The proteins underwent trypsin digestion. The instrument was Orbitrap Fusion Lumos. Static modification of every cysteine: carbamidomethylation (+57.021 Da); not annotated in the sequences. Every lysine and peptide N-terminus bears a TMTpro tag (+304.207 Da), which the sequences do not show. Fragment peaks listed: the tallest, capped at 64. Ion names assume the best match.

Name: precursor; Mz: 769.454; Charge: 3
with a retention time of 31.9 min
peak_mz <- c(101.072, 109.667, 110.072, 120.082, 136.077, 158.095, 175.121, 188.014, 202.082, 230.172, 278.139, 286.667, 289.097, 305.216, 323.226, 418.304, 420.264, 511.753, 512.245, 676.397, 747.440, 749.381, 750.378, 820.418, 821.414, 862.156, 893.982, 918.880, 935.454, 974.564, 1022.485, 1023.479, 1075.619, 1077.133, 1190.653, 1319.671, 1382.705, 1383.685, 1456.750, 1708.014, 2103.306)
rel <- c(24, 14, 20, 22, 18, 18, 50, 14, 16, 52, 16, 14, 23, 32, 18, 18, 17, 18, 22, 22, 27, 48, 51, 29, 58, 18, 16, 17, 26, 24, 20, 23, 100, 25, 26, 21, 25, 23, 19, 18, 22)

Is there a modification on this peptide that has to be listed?
No, there is none to report.

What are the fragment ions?
y1 +R 175.121, y6 676.397, y7 +A 747.440, y9 +NL 974.564, y10 +T 1075.619, y11 +D 1190.653, y12 +E 1319.671, y13 +H 1456.750, b1 +L 418.304, y1-NH3 158.095, imm(H) 110.072, cleaved tag 305.216

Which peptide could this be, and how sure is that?
LKHEDTNLASSTLLR
Chance of being right: 90%
Runners-up: LKHEDTNLASSTILR [5%]

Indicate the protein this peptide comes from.
Beta-arrestin-1 (Arrb1, Q8BWG8), residues 293 to 307; the same sequence is also encoded elsewhere (other genes: 1).